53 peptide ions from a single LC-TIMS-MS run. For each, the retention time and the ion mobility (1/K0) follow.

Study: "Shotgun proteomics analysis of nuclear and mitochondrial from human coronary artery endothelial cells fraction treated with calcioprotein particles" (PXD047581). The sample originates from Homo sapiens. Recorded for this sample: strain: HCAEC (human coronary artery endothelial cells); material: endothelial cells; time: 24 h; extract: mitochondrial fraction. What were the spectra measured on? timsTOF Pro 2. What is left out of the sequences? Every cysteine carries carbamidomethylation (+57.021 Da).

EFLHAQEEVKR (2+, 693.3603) RT 10.4 min; 1/K0 = 0.993
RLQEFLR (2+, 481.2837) RT 14.1 min; 1/K0 = 0.851
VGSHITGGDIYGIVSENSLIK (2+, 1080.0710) RT 39.4 min; 1/K0 = 1.221
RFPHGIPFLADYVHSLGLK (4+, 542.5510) RT 44.3 min; 1/K0 = 0.860
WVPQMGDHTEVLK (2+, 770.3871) RT 24.1 min; 1/K0 = 1.054
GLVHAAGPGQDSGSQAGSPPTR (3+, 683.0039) RT 11.2 min; 1/K0 = 0.876
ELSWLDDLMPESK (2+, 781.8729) RT 48.3 min; 1/K0 = 1.039
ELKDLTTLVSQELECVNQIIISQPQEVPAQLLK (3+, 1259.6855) RT 54.3 min; 1/K0 = 1.169
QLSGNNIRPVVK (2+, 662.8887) RT 12.3 min; 1/K0 = 0.974
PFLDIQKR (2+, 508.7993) RT 16.5 min; 1/K0 = 0.868
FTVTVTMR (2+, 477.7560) RT 24.1 min; 1/K0 = 0.819
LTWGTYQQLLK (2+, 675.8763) RT 38.2 min; 1/K0 = 0.970
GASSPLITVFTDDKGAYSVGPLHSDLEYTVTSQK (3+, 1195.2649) RT 45.1 min; 1/K0 = 1.250
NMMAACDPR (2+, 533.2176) RT 10.8 min; 1/K0 = 0.875
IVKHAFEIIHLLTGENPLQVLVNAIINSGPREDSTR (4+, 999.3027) RT 53.5 min; 1/K0 = 0.959
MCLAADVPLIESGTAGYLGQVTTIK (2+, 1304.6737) RT 50.5 min; 1/K0 = 1.360
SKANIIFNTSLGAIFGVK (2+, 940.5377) RT 46.9 min; 1/K0 = 1.168
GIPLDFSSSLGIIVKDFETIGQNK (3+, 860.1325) RT 53.6 min; 1/K0 = 0.968
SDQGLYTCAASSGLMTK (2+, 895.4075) RT 26.0 min; 1/K0 = 1.133
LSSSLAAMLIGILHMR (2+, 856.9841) RT 52.7 min; 1/K0 = 1.210
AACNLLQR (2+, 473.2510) RT 12.9 min; 1/K0 = 0.818
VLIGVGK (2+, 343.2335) RT 15.4 min; 1/K0 = 0.718
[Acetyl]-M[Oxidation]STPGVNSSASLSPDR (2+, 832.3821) RT 25.5 min; 1/K0 = 1.055
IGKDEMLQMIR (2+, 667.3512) RT 26.2 min; 1/K0 = 0.952
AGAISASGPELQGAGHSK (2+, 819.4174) RT 12.2 min; 1/K0 = 1.092
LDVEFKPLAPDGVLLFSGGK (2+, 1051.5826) RT 48.4 min; 1/K0 = 1.234
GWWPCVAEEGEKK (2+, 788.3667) RT 25.9 min; 1/K0 = 1.053
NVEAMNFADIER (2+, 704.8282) RT 30.7 min; 1/K0 = 0.973
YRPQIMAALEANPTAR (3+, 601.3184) RT 28.4 min; 1/K0 = 0.886
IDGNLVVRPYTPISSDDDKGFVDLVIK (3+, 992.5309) RT 44.8 min; 1/K0 = 1.068
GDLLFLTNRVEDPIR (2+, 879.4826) RT 40.1 min; 1/K0 = 1.142
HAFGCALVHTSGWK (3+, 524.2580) RT 18.5 min; 1/K0 = 0.833
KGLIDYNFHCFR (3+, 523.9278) RT 25.9 min; 1/K0 = 0.819
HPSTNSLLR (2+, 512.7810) RT 9.3 min; 1/K0 = 0.837
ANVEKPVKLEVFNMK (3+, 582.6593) RT 24.2 min; 1/K0 = 0.877
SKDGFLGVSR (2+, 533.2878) RT 13.3 min; 1/K0 = 0.881
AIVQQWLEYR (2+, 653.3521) RT 35.0 min; 1/K0 = 0.954
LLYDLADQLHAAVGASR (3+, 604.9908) RT 40.4 min; 1/K0 = 0.827
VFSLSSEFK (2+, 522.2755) RT 29.4 min; 1/K0 = 0.883
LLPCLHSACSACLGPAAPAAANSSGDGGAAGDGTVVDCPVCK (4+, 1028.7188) RT 34.0 min; 1/K0 = 1.199
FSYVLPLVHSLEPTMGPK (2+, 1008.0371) RT 45.5 min; 1/K0 = 1.267
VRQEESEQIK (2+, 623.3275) RT 7.1 min; 1/K0 = 0.933
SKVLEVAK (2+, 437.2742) RT 8.3 min; 1/K0 = 0.787
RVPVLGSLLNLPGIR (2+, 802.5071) RT 46.8 min; 1/K0 = 1.072
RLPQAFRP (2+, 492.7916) RT 13.7 min; 1/K0 = 0.835
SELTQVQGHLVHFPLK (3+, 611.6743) RT 30.8 min; 1/K0 = 0.851
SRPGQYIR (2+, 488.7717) RT 7.5 min; 1/K0 = 0.836
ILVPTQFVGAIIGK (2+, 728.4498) RT 50.6 min; 1/K0 = 1.015
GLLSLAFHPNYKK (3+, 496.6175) RT 26.8 min; 1/K0 = 0.783
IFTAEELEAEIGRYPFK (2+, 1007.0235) RT 45.5 min; 1/K0 = 1.270
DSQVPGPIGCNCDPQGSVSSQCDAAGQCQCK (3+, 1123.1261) RT 22.3 min; 1/K0 = 1.054
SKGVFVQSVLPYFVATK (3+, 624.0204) RT 42.8 min; 1/K0 = 0.836
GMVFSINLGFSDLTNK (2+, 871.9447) RT 49.6 min; 1/K0 = 1.111